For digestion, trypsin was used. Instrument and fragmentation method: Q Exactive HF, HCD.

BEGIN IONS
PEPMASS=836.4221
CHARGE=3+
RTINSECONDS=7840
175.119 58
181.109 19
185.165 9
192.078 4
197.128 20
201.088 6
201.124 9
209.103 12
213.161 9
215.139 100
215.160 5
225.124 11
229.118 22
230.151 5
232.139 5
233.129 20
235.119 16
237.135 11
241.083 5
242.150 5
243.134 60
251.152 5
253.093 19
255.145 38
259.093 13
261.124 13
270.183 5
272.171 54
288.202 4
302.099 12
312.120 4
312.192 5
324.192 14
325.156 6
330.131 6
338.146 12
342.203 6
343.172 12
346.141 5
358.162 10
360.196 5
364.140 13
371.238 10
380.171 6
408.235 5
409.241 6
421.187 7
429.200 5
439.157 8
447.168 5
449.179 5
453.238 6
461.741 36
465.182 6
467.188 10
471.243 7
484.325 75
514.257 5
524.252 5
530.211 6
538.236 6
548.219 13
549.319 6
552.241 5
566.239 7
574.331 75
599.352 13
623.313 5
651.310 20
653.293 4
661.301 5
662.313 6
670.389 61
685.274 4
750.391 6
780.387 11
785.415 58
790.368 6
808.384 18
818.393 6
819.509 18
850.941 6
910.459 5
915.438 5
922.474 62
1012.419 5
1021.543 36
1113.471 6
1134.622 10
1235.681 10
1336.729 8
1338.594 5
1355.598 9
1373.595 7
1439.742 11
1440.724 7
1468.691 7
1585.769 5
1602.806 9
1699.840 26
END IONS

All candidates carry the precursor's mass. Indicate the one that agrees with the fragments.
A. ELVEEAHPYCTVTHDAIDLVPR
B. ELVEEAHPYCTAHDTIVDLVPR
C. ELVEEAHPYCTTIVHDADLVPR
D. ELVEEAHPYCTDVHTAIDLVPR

The answer is ELVEEAHPYCTTIVHDADLVPR, option C.

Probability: 0.99
Assigned peaks:
215.139: a2+
484.325: y4+
922.474: y8+
670.389: y6+
243.134: b2+
175.119: y1+
785.415: y7+
272.171: y2+
255.145: y2-NH3+
1021.543: y9+
461.741: y8++
1699.840: y15+
229.118: VE internal
197.128: VP internal
233.129: PY-CO internal
253.093: HD internal
181.109: AH-CO internal
808.384: b7+
235.119: HP internal
324.192: b3-H2O+
261.124: PY internal
599.352: y5+
259.093: EE internal
209.103: AH internal
302.099: DAD internal
338.146: EAH internal
780.387: a7+
1439.742: y13+
237.135: VH internal
225.124: b2-H2O+
1134.622: y10+
358.162: VEE internal
1235.681: y11+
371.238: y3+
467.188: EEAH internal
201.124: VE-CO internal
1602.806: y14+
185.165: LV-CO internal
1355.598: b12-H2O+
213.161: LV internal
1336.729: y12+
439.157: HDAD internal
471.243: b4+
1373.595: b12+
1468.691: b13-H2O+
453.238: b4-H2O+
790.368: b7-H2O+
342.203: b3+
330.131: EEA internal
201.088: EA internal
465.182: PYCT internal
1585.769: b14+
429.200: VEEA internal
241.083: EE-H2O internal
312.120: EEA-H2O internal